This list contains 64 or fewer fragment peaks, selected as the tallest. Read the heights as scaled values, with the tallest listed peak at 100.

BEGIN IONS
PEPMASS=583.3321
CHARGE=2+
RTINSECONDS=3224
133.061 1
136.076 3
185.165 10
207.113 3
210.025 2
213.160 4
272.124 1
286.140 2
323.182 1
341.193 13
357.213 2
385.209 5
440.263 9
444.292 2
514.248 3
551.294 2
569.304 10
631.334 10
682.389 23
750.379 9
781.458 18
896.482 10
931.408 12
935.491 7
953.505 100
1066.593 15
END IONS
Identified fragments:
- y9, 953.505
- y6, 682.389
- y7, 781.458
- y10, 1066.593
- y3, 341.193
- a2, 185.165
- y5, 569.304
- y8, 896.482
- y4, 440.263
- y9-H2O, 935.491
- b4, 385.209
- b2, 213.160
- y5-H2O, 551.294
- int. LGD, 286.140
- a4, 357.213
- y3-H2O, 323.182
- int. GDV, 272.124
Peptide candidates:
- VLGDVIEVHGK, probability 99%
Mods: none | Explained intensity: 84% | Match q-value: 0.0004 | Protein's organism: Homo sapiens | Measured neutral mass: 1164.650 Da | Residues whose order the peaks leave open: H9-K11

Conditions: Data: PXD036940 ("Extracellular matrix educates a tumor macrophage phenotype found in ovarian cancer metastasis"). Species: Homo sapiens. Recorded for this sample: clinical group: ovarian cancer metastasis; extract: ECM enrichment, urea solubilization, trypsin digest. Enzyme used for proteolysis: trypsin. Instrument used: Q Exactive.